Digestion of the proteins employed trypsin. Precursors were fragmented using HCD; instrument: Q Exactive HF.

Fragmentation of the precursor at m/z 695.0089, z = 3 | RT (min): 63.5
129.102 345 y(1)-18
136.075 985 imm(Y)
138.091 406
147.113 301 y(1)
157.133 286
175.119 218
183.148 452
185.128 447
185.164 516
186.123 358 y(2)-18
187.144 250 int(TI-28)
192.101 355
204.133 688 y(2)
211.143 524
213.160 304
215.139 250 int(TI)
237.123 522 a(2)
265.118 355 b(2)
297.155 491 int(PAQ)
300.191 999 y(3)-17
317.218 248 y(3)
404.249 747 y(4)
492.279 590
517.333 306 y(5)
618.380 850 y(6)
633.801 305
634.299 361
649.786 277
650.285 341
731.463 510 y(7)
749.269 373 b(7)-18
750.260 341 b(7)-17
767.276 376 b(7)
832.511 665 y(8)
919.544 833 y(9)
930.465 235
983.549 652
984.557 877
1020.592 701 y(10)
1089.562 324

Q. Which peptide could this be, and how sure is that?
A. YTDNGESPAQTSTITISIGK
Assignment confidence: 99%
Competing matches: none

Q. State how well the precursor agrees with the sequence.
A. Theoretical m/z = 695.0112, thus error = -3.3 ppm.

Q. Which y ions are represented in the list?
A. y1, y2, y3, y4, y5, y6, y7, y8, y9 and y10.

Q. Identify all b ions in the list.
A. b2 and b7.

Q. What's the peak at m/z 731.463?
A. m/z 731.463 is y(7): the last 7 residues (ITISIGK), charge 1+.